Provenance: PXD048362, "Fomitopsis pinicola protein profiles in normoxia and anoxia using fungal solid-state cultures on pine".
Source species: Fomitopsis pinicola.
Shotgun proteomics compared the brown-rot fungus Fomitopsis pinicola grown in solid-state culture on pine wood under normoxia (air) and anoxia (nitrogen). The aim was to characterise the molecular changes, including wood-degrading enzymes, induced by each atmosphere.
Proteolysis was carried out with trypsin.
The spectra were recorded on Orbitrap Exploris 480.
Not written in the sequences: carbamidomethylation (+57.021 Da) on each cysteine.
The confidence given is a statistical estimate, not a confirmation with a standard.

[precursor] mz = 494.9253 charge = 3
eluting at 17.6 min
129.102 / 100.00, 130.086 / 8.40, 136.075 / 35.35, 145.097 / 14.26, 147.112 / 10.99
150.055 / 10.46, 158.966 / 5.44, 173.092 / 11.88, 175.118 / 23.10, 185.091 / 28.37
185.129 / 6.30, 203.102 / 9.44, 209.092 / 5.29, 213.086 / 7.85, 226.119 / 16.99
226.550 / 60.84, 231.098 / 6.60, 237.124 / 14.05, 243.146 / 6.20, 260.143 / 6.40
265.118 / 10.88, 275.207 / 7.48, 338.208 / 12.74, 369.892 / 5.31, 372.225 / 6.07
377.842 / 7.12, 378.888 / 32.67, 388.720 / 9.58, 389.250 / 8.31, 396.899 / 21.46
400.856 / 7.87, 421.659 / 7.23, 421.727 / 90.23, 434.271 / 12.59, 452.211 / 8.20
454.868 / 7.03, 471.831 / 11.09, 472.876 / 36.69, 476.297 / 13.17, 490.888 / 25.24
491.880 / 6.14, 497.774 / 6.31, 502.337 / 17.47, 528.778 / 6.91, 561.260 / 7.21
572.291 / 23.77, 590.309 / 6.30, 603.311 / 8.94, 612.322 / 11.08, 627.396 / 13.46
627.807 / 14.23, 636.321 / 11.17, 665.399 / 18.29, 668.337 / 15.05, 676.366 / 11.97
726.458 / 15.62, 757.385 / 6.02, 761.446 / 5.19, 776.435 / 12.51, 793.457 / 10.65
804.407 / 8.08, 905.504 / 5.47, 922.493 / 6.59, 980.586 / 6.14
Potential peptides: {"MKETAEQYLNKK": "secure, 99%"}
Mods: none | Calculated monoisotopic mass: 1481.7548 Da | Mass error: -0.5 ppm | Bond coverage: 9 of 11 | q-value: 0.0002 | Residues the ladder does not order: E3-A5
What each peak is:
y1-H2O 129.102
Y immonium 136.075
y5 665.399
y4 502.337
y6-NH3 776.435
y11++ 676.366
y10++ 612.322
y1 147.112
y6 793.457
y6-NH3++ 388.720
y10-H2O++ 603.311
y1-NH3 130.086
y3 389.250
y2 275.207
b5 561.260
y7 922.493
b2 260.143
y3-NH3 372.225